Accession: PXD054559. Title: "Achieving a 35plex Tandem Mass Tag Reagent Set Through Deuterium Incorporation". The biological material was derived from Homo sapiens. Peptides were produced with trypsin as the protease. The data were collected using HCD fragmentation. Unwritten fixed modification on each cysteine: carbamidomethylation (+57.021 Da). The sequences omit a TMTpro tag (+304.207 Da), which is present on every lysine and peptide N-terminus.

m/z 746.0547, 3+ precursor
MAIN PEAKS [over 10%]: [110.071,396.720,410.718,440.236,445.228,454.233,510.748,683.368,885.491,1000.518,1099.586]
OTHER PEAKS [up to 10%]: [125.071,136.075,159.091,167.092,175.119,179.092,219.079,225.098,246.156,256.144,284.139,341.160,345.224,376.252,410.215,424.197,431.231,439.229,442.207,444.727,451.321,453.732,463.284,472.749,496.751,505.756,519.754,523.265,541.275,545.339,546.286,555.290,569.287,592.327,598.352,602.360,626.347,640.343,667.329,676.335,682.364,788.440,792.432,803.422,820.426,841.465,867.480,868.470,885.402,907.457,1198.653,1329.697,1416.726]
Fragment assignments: 110.071 (Imm-H) | 136.075 (Imm-Y) | 159.091 (Imm-W) | 175.119 (y1) | 219.079 (internal SM) | 225.098 (internal HS) | 246.156 (y2) | 256.144 (internal PW-CO) | 284.139 (internal PW) | 341.160 (internal PWG) | 345.224 (y3) | 376.252 (b1) | 410.718 (b5²⁺) | 442.207 (internal PWGT) | 445.228 (b6-H2O²⁺) | 454.233 (b6²⁺) | 463.284 (b2) | 510.748 (b7-H2O²⁺) | 519.754 (b7²⁺) | 541.275 (internal PWGTV) | 545.339 (y5) | 569.287 (b8²⁺) | 598.352 (a3) | 602.360 (y6) | 626.347 (b3) | 640.343 (internal PWGTVV) | 667.329 (b10-H2O²⁺) | 676.335 (b10²⁺) | 683.368 (b4) | 788.440 (y7) | 792.432 (a5) | 820.426 (b5) | 867.480 (y8-H2O) | 868.470 (y8-NH3) | 885.491 (y8) | 907.457 (b6) | 1000.518 (y9) | 1099.586 (y10) | 1198.653 (y11) | 1329.697 (y12) | 1416.726 (y13)
ID: ASYGHSMVVDPWGTVVAR, probability 0.99
PTMs: only the fixed ones | Calculated monoisotopic mass: 2235.1431 Da | Intensity explained: 84% | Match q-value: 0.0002 | Source protein: Deaminated glutathione amidase (NIT1, Q86X76) | Residues: 267-284 | Organism: Homo sapiens | Order taken from the database: T14-V15